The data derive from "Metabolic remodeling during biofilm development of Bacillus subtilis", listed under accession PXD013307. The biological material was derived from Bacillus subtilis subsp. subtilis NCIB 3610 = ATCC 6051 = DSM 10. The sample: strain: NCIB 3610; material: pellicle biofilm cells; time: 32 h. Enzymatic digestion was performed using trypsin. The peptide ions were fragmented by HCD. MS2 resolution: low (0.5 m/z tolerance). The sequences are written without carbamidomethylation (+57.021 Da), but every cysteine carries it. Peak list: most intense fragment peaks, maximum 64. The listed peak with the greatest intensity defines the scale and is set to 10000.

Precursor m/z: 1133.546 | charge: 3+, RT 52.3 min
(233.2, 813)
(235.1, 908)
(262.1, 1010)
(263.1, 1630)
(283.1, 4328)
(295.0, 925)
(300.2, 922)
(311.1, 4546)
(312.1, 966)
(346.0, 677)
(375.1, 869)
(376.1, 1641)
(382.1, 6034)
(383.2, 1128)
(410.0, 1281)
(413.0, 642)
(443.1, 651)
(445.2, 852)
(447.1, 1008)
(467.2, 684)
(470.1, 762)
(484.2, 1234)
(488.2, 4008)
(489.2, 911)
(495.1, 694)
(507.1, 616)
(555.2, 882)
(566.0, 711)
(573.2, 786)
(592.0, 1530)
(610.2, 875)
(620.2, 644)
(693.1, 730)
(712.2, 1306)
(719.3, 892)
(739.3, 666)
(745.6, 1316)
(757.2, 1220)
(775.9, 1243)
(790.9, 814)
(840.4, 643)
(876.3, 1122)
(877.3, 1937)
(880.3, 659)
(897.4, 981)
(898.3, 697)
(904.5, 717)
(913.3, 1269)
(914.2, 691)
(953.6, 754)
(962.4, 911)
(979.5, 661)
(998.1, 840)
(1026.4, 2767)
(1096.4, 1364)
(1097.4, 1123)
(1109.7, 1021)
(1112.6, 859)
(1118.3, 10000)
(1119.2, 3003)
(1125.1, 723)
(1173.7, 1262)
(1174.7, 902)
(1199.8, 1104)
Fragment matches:
1118.3	y(22) 2+
382.1	b(3)
311.1	b(2)
283.1	a(2)
488.2	y(4)
1026.4	y(20) 2+
877.3	y(16) 2+
1096.4	y(10)
757.2	b(6)
383.2	b(3) M+1
1097.4	y(10) M+1
876.3	y(8) or a(7)
1199.8	y(23) 2+
262.1	y(2)
489.2	y(4) M+1
962.4	y(18) 2+
610.2	b(5)
375.1	y(3)
470.1	y(4)-H2O
693.1	b(19) 3+
904.5	b(7)
495.1	b(4)
467.2	a(4)
Interpretation: FYALDM[+15.9949]FPYPSGAGLHVGHPEGYTATDILSR
Match confidence: high, 99%
Next best: nothing close
Mods: oxidation on M6 | Chemical formula: C156H224N38O46S | Monoisotopic mass: 3397.6078 Da | Matched intensity: 55% | Bond coverage: 16 of 30 | Protein match: Leucine--tRNA ligase (leuS, P36430) | Location: 33-63 | Taxon: Bacillus subtilis | Order not shown by the fragments: F1-Y2, P10-S11, G12-A13, G14-L15, H16-H19, P20-E21, G22-D27, S30-R31